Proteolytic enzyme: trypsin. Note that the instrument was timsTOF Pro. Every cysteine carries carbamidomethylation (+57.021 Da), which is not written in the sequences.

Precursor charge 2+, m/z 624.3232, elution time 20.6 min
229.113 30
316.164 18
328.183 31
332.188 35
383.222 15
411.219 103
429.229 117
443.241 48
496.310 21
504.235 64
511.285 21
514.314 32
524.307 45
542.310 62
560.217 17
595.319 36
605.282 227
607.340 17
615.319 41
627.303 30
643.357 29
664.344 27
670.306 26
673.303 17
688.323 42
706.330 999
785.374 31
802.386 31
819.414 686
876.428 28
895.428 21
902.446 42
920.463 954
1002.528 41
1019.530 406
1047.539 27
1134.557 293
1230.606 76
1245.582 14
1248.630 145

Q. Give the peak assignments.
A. 332.19 = y3, 504.24 = y5, 605.28 = y6, 706.33 = y7, 819.41 = y8, 920.46 = y9, 1019.53 = y10, 1134.56 = y11, 229.11 = b2, 328.18 = b3, 429.23 = b4, 542.31 = b5, 643.36 = b6, 688.32 = y7-H2O, 802.39 = y8-NH3, 902.45 = y9-H2O, 411.22 = b4-H2O, 524.31 = b5-H2O, 514.31 = a5, 615.32 = prec-H2O 2+

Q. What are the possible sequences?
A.
* IDVTLTTGDGQK (confidence 99%)